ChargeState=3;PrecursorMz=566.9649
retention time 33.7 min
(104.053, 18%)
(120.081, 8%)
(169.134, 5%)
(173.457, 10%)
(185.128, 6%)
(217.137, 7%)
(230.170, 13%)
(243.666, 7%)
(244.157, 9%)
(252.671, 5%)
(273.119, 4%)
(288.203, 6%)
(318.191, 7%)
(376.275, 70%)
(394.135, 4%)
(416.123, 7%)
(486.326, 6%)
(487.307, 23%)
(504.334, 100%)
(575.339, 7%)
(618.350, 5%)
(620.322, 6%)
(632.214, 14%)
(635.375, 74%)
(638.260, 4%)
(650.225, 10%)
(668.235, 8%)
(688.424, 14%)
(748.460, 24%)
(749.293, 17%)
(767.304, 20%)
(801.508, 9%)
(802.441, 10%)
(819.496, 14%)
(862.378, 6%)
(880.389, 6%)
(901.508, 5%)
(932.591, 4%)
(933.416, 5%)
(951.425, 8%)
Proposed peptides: {"ESGC[+57.0215]SFVLALMQK[+229.1629]": "99%"}
Theoretical neutral mass: 1697.8684 Da | Protein match: Calpain-1 catalytic subunit (CAPN1, P07384) | Position in protein: 414-426 | Organism: Homo sapiens | Neutral mass: 1697.873 Da | Order not fixed by the main ion series: E1-F6
Annotated peaks: [(504.334, "y2+"), (635.375, "y3+"), (376.275, "y1+"), (748.460, "y4+"), (487.307, "y2-NH3+"), (767.304, "b7+"), (104.053, "immonium M"), (749.293, "b7-H2O+"), (819.496, "y5+"), (230.170, "cleaved tag"), (650.225, "b6-H2O+"), (244.157, "y2-NH3++"), (668.235, "b6+"), (120.081, "immonium F"), (951.425, "b9+"), (318.191, "y3++"), (416.123, "b4-H2O+"), (486.326, "y2-H2O+"), (185.128, "LA internal"), (862.378, "b8-H2O+"), (880.389, "b8+"), (933.416, "b9-H2O+"), (252.671, "y2++"), (618.350, "y3-NH3+")]

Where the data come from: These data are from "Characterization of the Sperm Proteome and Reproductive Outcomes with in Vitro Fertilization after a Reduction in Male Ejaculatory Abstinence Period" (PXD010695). The material is from Homo sapiens. Conditions of this sample: material: sperm from semen; clinical group: normal. The peptides come from proteins digested with trypsin. Spectra from Orbitrap Fusion, fragmentation method HCD.